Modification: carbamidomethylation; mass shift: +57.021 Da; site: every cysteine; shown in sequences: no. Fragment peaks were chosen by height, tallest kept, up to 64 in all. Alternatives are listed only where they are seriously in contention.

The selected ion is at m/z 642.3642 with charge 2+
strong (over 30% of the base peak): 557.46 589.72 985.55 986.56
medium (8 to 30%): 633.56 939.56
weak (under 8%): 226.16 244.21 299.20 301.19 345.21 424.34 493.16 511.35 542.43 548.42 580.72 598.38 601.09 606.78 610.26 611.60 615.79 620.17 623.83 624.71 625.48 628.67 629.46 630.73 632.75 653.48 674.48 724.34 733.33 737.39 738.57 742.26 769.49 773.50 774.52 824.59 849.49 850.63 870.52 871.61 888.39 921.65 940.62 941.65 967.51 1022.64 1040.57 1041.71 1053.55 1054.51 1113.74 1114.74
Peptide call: GIKPDVTIDTPK [99%]
Calculated mass: 1282.7133 Da
Error: +0.5 ppm
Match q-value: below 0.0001
From protein: Probable CtpA-like serine protease (SAV1420, Q99U67)
Position in protein: 388-399
Observed mass: 1282.714 Da
Peaks accounted for:
345.21  y3
548.42  y10-H2O++
557.46  y10++
610.26  b6
633.56  precursor-H2O++
674.48  y6
773.50  y7
774.52  y7 isotope
870.52  y8-H2O
888.39  y8
939.56  b9
940.62  b9 isotope
967.51  y9-H2O
985.55  y9
986.56  y9 isotope
1040.57  b10
1041.71  b10 isotope
1113.74  y10
1114.74  y10 isotope

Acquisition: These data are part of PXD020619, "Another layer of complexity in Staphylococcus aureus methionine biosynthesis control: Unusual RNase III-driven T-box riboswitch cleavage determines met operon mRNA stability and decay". The analysed material came from Staphylococcus aureus subsp. aureus str. Newman. Recorded for this sample: strain: Newman; material: cells; medium: chemically defined medium without methionine; treatment: methionine addition after methionine deprivation; dose: 10 mM methionine; time: 240 min after methionine addition; method: Orbitrap Elite, label-free. The peptides come from proteins digested with trypsin. Fragmentation mode: CID. Low-resolution MS/MS; allow 0.5 m/z on fragment masses.